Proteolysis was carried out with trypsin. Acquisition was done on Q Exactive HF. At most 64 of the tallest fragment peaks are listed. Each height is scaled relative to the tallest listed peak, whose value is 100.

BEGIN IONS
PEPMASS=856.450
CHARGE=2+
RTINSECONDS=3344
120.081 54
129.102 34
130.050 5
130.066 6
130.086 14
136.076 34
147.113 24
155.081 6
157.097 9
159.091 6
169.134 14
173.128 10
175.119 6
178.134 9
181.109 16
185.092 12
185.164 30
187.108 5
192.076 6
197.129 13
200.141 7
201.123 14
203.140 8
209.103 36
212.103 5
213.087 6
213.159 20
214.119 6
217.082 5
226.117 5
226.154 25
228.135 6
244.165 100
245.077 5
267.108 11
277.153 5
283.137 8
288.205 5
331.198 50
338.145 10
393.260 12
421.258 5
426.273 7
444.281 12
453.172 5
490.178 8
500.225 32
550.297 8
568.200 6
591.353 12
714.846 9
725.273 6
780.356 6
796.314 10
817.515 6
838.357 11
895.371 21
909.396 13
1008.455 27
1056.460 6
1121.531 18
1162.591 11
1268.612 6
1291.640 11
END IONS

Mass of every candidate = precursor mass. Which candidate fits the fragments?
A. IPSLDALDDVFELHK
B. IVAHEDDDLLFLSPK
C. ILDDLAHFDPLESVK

Answer: B

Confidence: very high
Assigned peaks: y2 at 244.165, F immonium at 120.081, y3 at 331.198, int(AH) at 209.103, y1-18 at 129.102, a2 at 185.164, b9 at 1008.455, y2-18 at 226.154, y1 at 147.113, b8 at 895.371, b2 at 213.159, b10 at 1121.531, int(AH-28) at 181.109, y1-17 at 130.086, int(LS) at 201.123, y4 at 444.281, a4 at 393.260, int(SP) at 185.092, y5 at 591.353, int(HE) at 267.108, y11 at 1291.640, y10 at 1162.591, int(LS-28) at 173.128, int(AHE) at 338.145, int(SP-28) at 157.097, y12(2+) at 714.846, b5 at 550.297, y4-18 at 426.273, y7 at 817.515, b7 at 780.356, b11 at 1268.612, b4 at 421.258, int(ED) at 245.077, int(ED-28) at 217.082, int(AHED) at 453.172